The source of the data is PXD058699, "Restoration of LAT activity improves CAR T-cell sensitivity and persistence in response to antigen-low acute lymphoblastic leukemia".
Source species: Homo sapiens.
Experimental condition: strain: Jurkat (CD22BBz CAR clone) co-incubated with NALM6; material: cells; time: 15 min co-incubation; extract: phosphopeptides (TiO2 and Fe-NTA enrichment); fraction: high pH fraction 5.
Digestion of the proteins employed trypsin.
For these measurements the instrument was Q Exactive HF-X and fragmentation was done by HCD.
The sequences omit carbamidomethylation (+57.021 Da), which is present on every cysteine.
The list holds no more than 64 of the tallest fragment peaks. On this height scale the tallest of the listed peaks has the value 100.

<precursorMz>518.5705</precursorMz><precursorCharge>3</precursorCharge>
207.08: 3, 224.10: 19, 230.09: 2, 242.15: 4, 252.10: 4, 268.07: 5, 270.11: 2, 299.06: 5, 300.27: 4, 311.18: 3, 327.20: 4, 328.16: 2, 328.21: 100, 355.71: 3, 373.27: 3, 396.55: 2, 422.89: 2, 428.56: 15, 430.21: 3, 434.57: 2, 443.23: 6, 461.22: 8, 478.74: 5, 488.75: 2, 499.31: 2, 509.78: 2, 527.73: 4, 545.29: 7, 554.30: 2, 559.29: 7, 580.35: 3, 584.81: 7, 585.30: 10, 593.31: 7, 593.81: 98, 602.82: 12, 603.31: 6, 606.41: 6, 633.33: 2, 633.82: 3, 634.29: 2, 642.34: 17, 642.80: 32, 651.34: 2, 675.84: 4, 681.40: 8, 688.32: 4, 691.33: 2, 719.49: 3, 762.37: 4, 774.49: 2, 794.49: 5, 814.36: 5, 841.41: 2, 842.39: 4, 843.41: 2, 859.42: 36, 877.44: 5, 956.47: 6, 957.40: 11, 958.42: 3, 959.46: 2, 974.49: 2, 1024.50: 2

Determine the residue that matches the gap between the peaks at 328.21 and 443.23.
A residue mass of 115.03, that of aspartate (D), matches the observed gap of 115.02.

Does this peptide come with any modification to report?
Yes: a heavy SILAC label on R6, phosphorylation on S8 and a heavy SILAC label on R13.

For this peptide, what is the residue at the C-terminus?
Arginine, written R.

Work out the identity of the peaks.
- b3-H2O+, 252.10
- b3+, 270.11
- y2-NH3+, 311.18
- y2+, 328.21
- int PLR[+6.0201], 373.27
- y3+, 443.23
- y11+++, 461.22
- y9-H3PO4++, 545.29
- y10-H3PO4++, 593.81
- y10-NH3++, 634.29
- y11-H3PO4++, 642.34
- y10++, 642.80
- y5+, 688.32
- y11++, 691.33
- y7-H3PO4+, 814.36

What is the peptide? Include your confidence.
DGPPLR[+6.0201]GS[+79.9663]NMDFR[+6.0201]
Conf.: 99%